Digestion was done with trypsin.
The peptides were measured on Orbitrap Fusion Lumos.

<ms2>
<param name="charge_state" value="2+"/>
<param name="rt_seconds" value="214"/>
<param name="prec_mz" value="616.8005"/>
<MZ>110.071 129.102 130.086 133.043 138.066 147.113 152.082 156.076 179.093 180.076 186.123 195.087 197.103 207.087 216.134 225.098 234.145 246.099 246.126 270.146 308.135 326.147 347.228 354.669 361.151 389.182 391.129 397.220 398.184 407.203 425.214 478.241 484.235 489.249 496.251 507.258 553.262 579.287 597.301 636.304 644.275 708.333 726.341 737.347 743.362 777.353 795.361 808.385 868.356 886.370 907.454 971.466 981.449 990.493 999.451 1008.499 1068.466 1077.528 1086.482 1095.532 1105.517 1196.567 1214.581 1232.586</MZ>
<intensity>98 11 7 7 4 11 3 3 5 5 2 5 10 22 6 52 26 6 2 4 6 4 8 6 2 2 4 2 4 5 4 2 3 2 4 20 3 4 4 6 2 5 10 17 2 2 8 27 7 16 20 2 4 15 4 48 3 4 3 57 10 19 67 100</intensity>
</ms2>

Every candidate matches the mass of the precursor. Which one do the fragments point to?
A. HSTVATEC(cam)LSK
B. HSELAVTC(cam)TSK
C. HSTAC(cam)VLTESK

Choice A (HSTVATEC(cam)LSK).

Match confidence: firm, 99%
Identified fragments: 110.071: H immonium, 129.102: y1-H2O, 130.086: y1-NH3, 133.043: C(cam) immonium, 147.113: y1, 197.103: a2, 207.087: b2-H2O, 216.134: y2-H2O, 225.098: b2, 234.145: y2, 308.135: b3-H2O, 326.147: b3, 347.228: y3, 354.669: b7-H2O²⁺, 361.151: C(cam)LS internal, 391.129: TEC(cam) internal, 397.220: a4, 407.203: b4-H2O, 425.214: b4, 478.241: b5-H2O, 489.249: y4-H2O, 496.251: b5, 507.258: y4, 579.287: b6-H2O, 597.301: b6, 636.304: y5, 708.333: b7-H2O, 726.341: b7, 737.347: y6, 808.385: y7, 868.356: b8-H2O, 886.370: b8, 907.454: y8, 971.466: a9, 981.449: b9-H2O, 990.493: y9-H2O, 999.451: b9, 1008.499: y9, 1077.528: y10-H2O, 1086.482: b10, 1095.532: y10, 1232.586: precursor